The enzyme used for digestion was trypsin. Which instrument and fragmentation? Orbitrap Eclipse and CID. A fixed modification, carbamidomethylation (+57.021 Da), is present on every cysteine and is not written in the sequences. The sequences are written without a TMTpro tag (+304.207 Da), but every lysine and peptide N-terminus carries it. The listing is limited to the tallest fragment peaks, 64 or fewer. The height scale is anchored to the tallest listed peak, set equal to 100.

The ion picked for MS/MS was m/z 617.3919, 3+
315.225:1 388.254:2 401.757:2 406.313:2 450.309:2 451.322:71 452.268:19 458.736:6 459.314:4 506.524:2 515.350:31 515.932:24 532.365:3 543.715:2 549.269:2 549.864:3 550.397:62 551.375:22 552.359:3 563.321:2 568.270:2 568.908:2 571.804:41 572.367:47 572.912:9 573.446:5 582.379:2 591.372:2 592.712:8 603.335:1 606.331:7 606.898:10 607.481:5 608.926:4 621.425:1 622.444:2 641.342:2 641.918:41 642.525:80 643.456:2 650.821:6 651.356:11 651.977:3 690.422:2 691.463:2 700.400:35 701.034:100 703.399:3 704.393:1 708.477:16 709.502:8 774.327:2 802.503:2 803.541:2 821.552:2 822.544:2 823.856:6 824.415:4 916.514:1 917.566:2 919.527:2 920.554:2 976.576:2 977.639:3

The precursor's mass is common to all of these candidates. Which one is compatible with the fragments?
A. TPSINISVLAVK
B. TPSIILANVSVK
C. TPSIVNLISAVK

The peptide is TPSIVNLISAVK (C).

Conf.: confident, 98%
Ions assigned: 451.32: y1+, 459.31: y6-NH3++, 550.40: y2+, 621.43: y3+, 690.42: y4-H2O+, 708.48: y4+, 802.50: b5+, 803.54: y5-H2O+, 821.55: y5+, 822.54: y5+ isotope, 916.51: b6+, 917.57: y6-NH3+